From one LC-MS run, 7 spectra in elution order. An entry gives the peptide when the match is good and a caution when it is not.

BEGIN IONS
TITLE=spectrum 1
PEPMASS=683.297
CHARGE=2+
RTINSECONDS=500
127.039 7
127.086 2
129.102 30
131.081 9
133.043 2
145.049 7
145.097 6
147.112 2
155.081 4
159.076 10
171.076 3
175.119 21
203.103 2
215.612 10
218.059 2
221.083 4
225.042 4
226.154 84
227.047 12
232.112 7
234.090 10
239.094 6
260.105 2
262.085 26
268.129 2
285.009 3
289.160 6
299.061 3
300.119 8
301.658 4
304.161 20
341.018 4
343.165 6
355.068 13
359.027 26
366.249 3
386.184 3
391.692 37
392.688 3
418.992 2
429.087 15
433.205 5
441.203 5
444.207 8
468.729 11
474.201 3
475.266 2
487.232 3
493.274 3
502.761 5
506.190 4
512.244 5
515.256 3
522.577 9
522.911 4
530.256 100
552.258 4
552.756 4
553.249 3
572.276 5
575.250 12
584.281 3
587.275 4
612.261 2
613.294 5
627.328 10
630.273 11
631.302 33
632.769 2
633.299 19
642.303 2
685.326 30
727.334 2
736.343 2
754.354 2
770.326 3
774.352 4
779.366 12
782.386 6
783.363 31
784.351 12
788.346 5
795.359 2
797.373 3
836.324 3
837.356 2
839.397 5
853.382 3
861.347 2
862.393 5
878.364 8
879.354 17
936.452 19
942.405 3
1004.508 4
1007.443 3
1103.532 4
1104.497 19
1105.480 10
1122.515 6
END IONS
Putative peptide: TC(cam)PKPC(triox)TPEER, probable, 90%
Species: Mus musculus
Fragment annotation: 133.043 (C(cam) immonium) | 175.119 (y1) | 234.090 (a2) | 262.085 (b2) | 304.161 (y2) | 386.184 (C(cam)PK internal) | 433.205 (y3) | 474.201 (PKPC(triox) internal) | 487.232 (b4) | 512.244 (y4-H2O) | 530.256 (y4) | 552.756 (y9++) | 575.250 (PKPC(triox)T internal) | 584.281 (b5) | 613.294 (y5-H2O) | 631.302 (y5) | 632.769 (y10++) | 836.324 (b7) | 861.347 (y7-H2O) | 879.354 (y7) | 1007.443 (y8) | 1104.497 (y9)

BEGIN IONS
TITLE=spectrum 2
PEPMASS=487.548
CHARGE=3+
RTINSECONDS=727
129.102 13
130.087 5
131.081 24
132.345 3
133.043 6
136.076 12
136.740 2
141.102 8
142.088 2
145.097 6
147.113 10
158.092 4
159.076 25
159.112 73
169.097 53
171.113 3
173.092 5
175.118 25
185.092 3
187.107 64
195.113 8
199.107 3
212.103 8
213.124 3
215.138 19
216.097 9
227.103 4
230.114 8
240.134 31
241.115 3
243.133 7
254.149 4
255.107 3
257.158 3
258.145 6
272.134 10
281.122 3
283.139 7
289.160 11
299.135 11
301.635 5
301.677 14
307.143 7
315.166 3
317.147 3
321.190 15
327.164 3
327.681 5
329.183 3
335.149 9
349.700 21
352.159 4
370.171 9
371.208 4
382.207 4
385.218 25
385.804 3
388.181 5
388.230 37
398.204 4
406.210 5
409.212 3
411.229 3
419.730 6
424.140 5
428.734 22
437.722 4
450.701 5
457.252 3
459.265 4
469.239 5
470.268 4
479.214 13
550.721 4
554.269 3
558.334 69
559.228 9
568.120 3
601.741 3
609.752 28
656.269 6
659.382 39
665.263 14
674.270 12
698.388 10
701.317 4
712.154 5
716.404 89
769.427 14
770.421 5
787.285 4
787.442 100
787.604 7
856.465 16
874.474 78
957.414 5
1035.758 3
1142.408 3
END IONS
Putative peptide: IETC(cam)GIH(cam)EEC(cam)R, unlikely, 15% or IETC(cam)GIHEE(cam)C(cam)R, unlikely, 10% or IETC(cam)GIHE(cam)EC(cam)R, unlikely, 10%
Fragment annotation for the first candidate: 133.043 (C(cam) immonium) | 158.092 (y1-NH3) | 175.118 (y1) | 215.138 (a2) | 243.133 (b2) | 335.149 (y2) | 450.701 (y6++) | 479.214 (y7++) | 550.721 (y8-NH3++) | 559.228 (y8++) | 609.752 (y9++) | 665.263 (y10-H2O++) | 674.270 (y10++) | 957.414 (y7)

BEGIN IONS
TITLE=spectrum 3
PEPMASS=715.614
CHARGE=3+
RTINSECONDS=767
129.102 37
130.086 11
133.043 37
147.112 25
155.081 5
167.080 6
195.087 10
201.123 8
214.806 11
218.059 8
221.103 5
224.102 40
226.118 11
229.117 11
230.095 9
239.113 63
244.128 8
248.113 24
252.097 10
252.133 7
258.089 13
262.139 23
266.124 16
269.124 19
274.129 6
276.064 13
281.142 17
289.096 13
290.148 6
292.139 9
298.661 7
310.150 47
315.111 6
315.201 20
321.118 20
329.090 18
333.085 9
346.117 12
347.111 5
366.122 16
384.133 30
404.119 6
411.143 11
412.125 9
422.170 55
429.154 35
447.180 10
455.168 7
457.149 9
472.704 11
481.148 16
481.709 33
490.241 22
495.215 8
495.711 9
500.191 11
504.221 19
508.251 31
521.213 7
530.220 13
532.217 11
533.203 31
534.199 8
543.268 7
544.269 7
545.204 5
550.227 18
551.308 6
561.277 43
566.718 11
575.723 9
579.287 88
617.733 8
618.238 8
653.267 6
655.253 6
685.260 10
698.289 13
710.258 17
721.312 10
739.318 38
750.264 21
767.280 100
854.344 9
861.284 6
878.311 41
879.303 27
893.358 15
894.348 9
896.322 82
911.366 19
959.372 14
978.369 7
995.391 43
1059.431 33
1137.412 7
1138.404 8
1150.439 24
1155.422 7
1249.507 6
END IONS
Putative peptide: unknown

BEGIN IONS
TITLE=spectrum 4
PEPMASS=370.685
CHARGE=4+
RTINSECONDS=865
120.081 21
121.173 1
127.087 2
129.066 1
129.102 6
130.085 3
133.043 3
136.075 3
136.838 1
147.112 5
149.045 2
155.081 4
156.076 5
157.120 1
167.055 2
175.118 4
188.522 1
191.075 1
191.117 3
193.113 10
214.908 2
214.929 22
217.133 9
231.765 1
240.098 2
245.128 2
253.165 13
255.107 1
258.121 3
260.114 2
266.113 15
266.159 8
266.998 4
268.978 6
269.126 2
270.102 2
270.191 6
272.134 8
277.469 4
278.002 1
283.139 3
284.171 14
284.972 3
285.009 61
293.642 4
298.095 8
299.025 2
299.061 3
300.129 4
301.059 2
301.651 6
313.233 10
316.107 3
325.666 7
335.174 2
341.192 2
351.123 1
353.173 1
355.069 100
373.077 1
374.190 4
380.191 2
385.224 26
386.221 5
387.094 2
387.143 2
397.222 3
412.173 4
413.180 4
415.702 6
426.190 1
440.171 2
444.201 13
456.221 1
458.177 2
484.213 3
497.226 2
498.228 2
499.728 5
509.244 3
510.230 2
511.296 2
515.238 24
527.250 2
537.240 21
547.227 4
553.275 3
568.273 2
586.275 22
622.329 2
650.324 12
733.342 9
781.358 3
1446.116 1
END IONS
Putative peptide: IRDPQ(-nh3)GPFAAC(cam)HK, likely, 75%
Fragment annotation: 120.081 (F immonium) | 127.087 (b2-NH3++) | 129.102 (y1-H2O) | 130.085 (y1-NH3) | 133.043 (C(cam) immonium) | 147.112 (y1) | 193.113 (b3++) | 253.165 (b2-NH3) | 258.121 (y4++) | 266.113 (PQ(-nh3)G internal) | 266.159 (y2-H2O) | 270.191 (b2) | 277.469 (y7+++) | 284.171 (y2) | 293.642 (y5++) | 325.666 (b6++) | 374.190 (b7++) | 413.180 (Q(-nh3)GPF internal) | 415.702 (y7++) | 426.190 (y3-H2O) | 440.171 (AAC(cam)H internal) | 444.201 (y3) | 497.226 (y4-H2O) | 499.728 (y9++) | 510.230 (PQ(-nh3)GPF internal) | 515.238 (y4) | 586.275 (y5) | 622.329 (a6) | 650.324 (b6) | 733.342 (y6)

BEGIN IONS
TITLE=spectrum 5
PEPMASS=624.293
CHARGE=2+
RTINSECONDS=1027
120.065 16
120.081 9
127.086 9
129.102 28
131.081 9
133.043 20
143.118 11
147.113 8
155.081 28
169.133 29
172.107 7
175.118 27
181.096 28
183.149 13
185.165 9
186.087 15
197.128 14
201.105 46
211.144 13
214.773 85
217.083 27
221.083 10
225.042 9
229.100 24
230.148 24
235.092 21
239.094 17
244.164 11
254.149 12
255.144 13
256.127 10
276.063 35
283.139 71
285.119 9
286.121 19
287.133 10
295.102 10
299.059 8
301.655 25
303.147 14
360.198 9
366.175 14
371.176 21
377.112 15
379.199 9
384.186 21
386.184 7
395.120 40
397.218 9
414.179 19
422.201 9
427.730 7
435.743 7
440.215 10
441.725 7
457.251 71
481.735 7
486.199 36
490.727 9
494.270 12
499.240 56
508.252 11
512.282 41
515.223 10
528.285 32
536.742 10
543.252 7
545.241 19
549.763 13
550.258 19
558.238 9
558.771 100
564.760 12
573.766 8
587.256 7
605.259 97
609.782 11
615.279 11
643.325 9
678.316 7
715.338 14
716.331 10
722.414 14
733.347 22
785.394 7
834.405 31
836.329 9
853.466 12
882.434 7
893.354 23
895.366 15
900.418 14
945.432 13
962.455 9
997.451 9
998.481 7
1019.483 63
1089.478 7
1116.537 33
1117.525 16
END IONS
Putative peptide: MPGQTKPLC(cam)DT, confident, 99%
Species: Mus musculus
Fragment annotation: 120.065 (y1) | 133.043 (C(cam) immonium) | 201.105 (a2) | 217.083 (y2-H2O) | 229.100 (b2) | 235.092 (y2) | 283.139 (PGQ internal) | 286.121 (b3) | 287.133 (GQT internal) | 371.176 (PLC(cam) internal) | 377.112 (y3-H2O) | 384.186 (PGQT internal) | 386.184 (a4) | 395.120 (y3) | 414.179 (b4) | 481.735 (y8++) | 486.199 (PLC(cam)D internal) | 512.282 (PGQTK internal) | 515.223 (b5) | 549.763 (y10-H2O++) | 550.258 (y10-NH3++) | 558.771 (y10++) | 564.760 (b10++) | 587.256 (y5-H2O) | 605.259 (y5) | 615.279 (p-H2O++) | 643.325 (b6) | 715.338 (y6-H2O) | 716.331 (y6-NH3) | 733.347 (y6) | 834.405 (y7) | 853.466 (b8) | 945.432 (y8-NH3) | 962.455 (y8) | 1019.483 (y9) | 1116.537 (y10)

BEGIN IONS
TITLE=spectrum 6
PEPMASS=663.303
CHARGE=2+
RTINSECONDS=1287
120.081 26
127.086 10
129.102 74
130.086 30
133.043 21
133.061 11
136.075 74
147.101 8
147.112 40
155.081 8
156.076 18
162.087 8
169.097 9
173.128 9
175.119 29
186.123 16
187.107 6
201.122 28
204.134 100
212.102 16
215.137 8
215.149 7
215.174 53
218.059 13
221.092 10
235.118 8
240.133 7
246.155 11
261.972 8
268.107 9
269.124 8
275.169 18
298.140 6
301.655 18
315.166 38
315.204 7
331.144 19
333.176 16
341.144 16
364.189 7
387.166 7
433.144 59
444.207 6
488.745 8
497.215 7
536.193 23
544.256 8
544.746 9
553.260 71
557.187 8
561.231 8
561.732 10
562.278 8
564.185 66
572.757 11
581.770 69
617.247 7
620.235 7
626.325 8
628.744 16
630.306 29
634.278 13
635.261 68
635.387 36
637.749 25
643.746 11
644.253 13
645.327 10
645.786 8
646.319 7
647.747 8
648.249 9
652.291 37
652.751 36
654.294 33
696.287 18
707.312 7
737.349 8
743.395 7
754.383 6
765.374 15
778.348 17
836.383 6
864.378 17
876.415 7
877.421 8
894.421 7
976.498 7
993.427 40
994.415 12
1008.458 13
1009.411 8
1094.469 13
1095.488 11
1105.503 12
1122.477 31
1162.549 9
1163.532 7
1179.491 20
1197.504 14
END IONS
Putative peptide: no reliable match

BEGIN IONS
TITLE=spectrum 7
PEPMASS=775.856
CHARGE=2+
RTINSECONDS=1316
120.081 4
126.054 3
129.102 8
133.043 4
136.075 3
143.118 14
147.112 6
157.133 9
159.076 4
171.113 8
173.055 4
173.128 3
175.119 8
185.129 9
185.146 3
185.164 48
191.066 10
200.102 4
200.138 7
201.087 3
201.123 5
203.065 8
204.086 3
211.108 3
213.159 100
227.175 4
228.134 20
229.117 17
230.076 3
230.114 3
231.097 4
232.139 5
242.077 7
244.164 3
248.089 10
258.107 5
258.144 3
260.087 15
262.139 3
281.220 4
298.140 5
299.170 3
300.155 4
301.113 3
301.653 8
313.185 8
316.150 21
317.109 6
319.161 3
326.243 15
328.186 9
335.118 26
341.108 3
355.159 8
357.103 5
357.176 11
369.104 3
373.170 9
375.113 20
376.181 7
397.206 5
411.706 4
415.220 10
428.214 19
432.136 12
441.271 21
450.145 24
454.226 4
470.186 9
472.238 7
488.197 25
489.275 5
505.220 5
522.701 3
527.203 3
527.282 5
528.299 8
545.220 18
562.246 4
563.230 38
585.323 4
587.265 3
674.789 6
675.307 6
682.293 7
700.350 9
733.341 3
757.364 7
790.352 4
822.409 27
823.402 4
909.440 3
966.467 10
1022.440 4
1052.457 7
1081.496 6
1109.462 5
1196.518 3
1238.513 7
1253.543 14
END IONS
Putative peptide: LAQESTMDIE(cam)NDK, unlikely, 20% or LAQESTMD(cam)IENDK, unlikely, 15%
Fragment annotation for the first candidate: 129.102 (y1-H2O) | 147.112 (y1) | 157.133 (a2) | 185.129 (b2) | 262.139 (y2) | 313.185 (b3) | 376.181 (y3) | 545.220 (y4-NH3) | 562.246 (y4) | 674.789 (y11-H2O++) | 790.352 (y6) | 1022.440 (y8) | 1109.462 (y9) | 1238.513 (y10)

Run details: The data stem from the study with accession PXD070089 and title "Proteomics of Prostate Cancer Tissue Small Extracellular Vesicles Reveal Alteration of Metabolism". The biological material was derived from Mus musculus. The study compares the proteome of small extracellular vesicles isolated from orthotopic prostate tumours in nude mice with those from normal prostate tissue, to find metabolic changes linked to prostate cancer. Tumours came from implanted luciferase-labelled prostate cancer cells, and tissues were harvested after four weeks. Recorded for this sample: material: prostate tissue small extracellular vesicles; extract: ultracentrifugation with iodixanol density cushion. Digestion enzyme: trypsin. MS2 spectra: HCD, acquired on Q Exactive HF.